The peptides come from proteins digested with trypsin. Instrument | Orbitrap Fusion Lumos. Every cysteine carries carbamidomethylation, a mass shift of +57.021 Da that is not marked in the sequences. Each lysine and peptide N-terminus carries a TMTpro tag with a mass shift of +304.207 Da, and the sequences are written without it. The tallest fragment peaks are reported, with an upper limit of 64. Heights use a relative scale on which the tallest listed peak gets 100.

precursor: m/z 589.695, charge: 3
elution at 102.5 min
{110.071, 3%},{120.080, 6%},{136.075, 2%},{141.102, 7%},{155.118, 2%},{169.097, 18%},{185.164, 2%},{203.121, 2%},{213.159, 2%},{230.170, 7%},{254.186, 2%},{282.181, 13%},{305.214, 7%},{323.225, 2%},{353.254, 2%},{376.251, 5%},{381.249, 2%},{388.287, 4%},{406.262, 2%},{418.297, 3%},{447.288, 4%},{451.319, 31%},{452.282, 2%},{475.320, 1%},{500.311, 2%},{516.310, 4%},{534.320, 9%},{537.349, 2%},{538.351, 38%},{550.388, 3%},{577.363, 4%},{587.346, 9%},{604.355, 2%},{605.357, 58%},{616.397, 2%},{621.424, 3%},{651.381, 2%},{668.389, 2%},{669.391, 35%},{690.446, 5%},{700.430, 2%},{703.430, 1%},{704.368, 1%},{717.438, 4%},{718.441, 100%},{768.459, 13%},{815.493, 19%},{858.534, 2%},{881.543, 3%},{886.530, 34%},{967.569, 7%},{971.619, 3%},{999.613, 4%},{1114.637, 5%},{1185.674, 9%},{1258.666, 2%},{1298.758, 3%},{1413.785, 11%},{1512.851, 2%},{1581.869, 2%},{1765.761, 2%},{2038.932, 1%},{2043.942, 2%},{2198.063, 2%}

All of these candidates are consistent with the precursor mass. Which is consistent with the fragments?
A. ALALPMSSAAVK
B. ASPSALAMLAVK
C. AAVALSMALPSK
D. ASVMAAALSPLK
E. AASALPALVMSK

E - AASALPALVMSK.

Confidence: near certain, 99%
Ions assigned:
718.441	b5
605.357	b4
538.351	y2
669.391	y3
886.530	b7
451.319	y1
815.493	b6
169.097	int. PA
768.459	y4
282.181	int. ALP
534.320	b3
587.346	b4-H2O
305.214	tag ion
141.102	int. PA-CO
376.251	b1
690.446	a5
516.310	b3-H2O
577.363	a4
447.288	b2
999.613	b8
971.619	a8
881.543	y5
185.164	int. LV-CO
381.249	int. PALV
651.381	y3-H2O
700.430	b5-H2O
858.534	a7
213.159	int. LV